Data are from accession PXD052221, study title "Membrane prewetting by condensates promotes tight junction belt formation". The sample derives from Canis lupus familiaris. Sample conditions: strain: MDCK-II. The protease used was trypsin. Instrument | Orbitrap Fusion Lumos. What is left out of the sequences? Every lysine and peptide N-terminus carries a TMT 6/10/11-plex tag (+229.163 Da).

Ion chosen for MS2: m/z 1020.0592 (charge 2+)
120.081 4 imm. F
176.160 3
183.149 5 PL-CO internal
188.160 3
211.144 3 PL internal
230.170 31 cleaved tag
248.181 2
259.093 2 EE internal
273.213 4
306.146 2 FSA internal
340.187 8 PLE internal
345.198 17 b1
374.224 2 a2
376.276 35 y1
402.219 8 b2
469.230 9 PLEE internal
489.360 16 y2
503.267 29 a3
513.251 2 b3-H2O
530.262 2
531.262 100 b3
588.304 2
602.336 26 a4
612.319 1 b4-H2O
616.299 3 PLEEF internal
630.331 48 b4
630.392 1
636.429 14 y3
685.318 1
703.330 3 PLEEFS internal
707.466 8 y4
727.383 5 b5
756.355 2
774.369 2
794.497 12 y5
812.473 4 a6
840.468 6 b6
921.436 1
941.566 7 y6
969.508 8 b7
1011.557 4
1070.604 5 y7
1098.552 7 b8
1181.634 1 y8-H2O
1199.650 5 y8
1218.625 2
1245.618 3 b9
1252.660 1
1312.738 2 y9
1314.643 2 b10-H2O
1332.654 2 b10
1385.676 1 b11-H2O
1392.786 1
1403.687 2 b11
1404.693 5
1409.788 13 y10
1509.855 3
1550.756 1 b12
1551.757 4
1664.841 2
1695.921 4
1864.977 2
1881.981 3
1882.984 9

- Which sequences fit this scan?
  DGEVPLEEFSAFIK 0.99

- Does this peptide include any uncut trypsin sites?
  The peptide contains none.

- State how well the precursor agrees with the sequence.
  Theory gives m/z 1020.0587; the error is then +0.5 ppm.

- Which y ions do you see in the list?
  y1, y2, y3, y4, y5, y6, y7, y8, y9 and y10.